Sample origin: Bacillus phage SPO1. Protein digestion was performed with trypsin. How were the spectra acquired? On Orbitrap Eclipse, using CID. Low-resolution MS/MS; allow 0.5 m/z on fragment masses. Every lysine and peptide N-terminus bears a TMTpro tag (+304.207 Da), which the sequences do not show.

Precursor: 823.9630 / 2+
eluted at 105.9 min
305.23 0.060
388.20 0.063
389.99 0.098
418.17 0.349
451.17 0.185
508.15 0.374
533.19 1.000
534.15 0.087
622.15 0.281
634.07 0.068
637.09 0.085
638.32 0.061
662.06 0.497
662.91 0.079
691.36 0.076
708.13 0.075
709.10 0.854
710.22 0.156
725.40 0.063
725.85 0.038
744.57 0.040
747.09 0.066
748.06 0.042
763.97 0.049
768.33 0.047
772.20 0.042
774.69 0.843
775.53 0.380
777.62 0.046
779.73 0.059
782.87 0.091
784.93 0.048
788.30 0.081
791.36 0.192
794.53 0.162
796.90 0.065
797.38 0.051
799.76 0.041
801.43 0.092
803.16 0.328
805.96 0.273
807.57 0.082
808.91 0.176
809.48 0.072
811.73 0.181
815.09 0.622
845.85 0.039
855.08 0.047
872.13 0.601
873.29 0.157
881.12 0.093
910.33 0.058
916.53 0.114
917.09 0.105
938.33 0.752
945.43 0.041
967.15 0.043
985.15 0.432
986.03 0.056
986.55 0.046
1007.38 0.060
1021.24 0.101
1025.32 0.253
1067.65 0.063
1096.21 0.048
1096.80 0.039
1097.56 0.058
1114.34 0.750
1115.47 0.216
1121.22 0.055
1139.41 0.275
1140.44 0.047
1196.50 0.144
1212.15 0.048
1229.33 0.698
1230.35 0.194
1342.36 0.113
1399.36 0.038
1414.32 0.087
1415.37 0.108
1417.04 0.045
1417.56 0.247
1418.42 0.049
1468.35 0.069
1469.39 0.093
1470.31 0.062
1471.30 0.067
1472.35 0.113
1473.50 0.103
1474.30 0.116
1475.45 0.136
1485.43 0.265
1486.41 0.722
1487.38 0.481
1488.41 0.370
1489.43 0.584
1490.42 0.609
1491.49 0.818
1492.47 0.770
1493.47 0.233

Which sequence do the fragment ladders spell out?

Precursor m/z = 823.9630, charge = 2+, neutral mass = 1645.911 Da.

Reading from the C-terminal end, the y series starts at water plus a proton (19.018):
y1 451.17: +432.15 = K(+304.21)
y2 508.15: +56.98 = G
y3 622.15: +114.00 = N
y4 709.10: +86.95 = S
y5 872.13: +163.03 = Y
y6 985.15: +113.02 = L/I
y7 1114.34: +129.19 = E
y8 1229.33: +114.99 = D
Last y -> MH+ (whole peptide): 417.59 = L/I with the terminal +304.21

b series, reading in from the N-terminus, initial value a proton (1.007):
b1 418.17: +417.16 = L/I with the terminal +304.21
b2 533.19: +115.02 = D
b3 662.06: +128.87 = E
b5 938.33: +276.27 = a gap (could be E + F, or E + M(+15.99), or L/I + Y, in either order)
b6 1025.32: +86.99 = S
b7 1139.41: +114.09 = N
b8 1196.50: +57.09 = G
From the final b ion to the whole peptide (MH+ minus water): 432.41 = K(+304.21)

Calculated mass 1645.917 Da; matched peptide IDELYSNGK. These steps cannot tell L from I.

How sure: very high, 99%
Annotated peaks: 533.19 b2; 709.10 y4; 938.33 b5; 1114.34 y7; 1229.33 y8; 815.09 precursor-H2O²⁺; 872.13 y5; 662.06 b3; 985.15 y6; 508.15 y2; 418.17 b1; 622.15 y3; 1139.41 b7; 1025.32 b6; 1115.47 y7+i; 1230.35 y8+i; 451.17 y1; 873.29 y5+i; 710.22 y4+i; 1196.50 b8; 389.99 a1; 534.15 b2+i; 662.91 b3+i; 634.07 a3; 1007.38 b6-H2O; 910.33 a5; 986.03 y6+i; 1121.22 b7-H2O; 1140.44 b7+i